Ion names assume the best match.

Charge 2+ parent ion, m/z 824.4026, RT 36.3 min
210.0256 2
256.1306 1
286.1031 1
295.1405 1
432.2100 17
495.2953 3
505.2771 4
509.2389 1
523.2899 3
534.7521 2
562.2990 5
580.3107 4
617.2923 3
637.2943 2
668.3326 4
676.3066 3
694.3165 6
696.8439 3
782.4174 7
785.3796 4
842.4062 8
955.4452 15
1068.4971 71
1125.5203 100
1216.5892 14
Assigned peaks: 432.2100 (y4), 617.2923 (y6 +GQ), 785.3796 (y8 +PA), 842.4062 (y9 +G), 955.4452 (y10 +P(+15.99)), 1068.4971 (y11 +P(+15.99)), 534.7521 (y11(2+)), 1125.5203 (y12 +G), 668.3326 (y14(2+) +PI), 696.8439 (y15(2+) +G), 256.1306 (b3 +GPT), 523.2899 (b6 +GPI), 580.3107 (b7 +G), 1216.5892 (b14), 295.1405 (b4-H2O), 505.2771 (b6-H2O), 562.2990 (b7-H2O), 495.2953 (a6), 286.1031 (int. P(+15.99)GD), 509.2389 (int. P(+15.99)P(+15.99)GPAG)
Call: GPTGPIGP(+15.99)P(+15.99)GPAGQP(+15.99)GDK
Certainty: moderate, 75%
Also possible: n/a
Precursor neutral mass: 1646.791 Da

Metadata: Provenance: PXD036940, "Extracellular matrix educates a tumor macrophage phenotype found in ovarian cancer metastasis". Origin (species): Homo sapiens. The digest was prepared with trypsin. Mass spectrometer used: Q Exactive.